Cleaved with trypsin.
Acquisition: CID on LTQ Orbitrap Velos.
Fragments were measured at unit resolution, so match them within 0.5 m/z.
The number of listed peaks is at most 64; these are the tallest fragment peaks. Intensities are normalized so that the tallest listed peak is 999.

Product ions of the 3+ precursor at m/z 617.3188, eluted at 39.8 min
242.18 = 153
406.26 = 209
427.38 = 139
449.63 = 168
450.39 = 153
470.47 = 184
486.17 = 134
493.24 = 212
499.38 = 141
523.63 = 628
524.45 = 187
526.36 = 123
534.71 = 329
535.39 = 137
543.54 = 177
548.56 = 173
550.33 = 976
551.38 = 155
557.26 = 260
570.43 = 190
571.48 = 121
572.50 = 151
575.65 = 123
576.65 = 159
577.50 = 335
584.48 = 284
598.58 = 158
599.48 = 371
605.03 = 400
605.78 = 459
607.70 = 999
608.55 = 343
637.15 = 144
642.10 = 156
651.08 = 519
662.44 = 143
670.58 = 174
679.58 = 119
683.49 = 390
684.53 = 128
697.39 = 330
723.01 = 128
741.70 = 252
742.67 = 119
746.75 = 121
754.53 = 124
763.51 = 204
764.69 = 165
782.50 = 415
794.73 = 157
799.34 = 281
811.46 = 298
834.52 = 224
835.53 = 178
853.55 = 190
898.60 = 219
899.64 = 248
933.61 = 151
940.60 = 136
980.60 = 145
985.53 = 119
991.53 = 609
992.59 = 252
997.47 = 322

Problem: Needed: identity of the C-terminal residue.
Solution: Arginine, written R.

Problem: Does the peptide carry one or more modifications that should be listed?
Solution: No, nothing to report.

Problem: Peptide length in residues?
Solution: It contains 19 residues.

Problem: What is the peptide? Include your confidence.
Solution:
1. VGKGDIIVAGENFGSGSSR [high]

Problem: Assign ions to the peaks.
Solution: 406.26 -> y(4), 427.38 -> b(9)++, 493.24 -> y(5), 499.38 -> y(10)++, 534.71 -> y(11)++, 550.33 -> y(6), 551.38 -> y(6) isotope, 570.43 -> b(6), 577.50 -> b(12)++, 584.48 -> y(12)++ or y(18)+++, 651.08 -> b(13)++, 670.58 -> b(14)-H2O++, 679.58 -> b(14)++, 683.49 -> b(7), 684.53 -> b(7) isotope, 697.39 -> y(7), 723.01 -> b(15)++, 754.53 -> a(8), 782.50 -> b(8), 811.46 -> y(8), 853.55 -> b(9), 940.60 -> y(9), 997.47 -> y(10)